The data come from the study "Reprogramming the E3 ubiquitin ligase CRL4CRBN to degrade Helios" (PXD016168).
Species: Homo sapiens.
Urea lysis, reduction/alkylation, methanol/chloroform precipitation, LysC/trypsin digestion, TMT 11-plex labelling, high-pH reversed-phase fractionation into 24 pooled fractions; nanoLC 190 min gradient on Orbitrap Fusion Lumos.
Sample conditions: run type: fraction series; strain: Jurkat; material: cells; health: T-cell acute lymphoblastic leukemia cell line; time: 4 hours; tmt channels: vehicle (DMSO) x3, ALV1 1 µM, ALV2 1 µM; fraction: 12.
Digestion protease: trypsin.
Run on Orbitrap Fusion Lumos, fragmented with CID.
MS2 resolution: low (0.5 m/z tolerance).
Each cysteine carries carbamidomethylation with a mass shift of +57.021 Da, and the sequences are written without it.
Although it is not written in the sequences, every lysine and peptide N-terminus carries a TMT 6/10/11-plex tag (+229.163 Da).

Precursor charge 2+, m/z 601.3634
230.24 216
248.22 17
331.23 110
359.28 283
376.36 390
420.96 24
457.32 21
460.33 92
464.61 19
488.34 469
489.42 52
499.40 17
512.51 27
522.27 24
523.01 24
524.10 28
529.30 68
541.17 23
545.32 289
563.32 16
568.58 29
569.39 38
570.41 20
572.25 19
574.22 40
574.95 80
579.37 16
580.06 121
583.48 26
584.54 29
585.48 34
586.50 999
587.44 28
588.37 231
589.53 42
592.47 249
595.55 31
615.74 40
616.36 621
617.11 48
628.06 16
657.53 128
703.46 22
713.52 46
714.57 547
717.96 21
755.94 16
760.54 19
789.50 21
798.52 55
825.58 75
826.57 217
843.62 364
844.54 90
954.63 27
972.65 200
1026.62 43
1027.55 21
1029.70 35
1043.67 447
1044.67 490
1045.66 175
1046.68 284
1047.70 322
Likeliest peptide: EEGAPLK [0.99]
Chemical formula: C48[13C]8H94N10[15N]2O16
Cleavages seen: 6 of 6
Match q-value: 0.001
From protein: Polyhomeotic-like protein 2 (PHC2, Q8IXK0)
Position in protein: 633-639
Neutral mass: 1200.712 Da
Peak annotations: [(376.36, "y1"), (489.42, "y2"), (586.50, "y3"), (657.53, "y4"), (714.57, "y5"), (843.62, "y6"), (359.28, "b1"), (488.34, "b2"), (545.32, "b3"), (616.36, "b4"), (713.52, "b5"), (826.57, "b6"), (569.39, "y3-NH3"), (825.58, "y6-H2O"), (331.23, "a1"), (460.33, "a2"), (588.37, "a4"), (798.52, "a6"), (592.47, "p-H2O++"), (587.44, "y3 isotope"), (844.54, "y6 isotope")]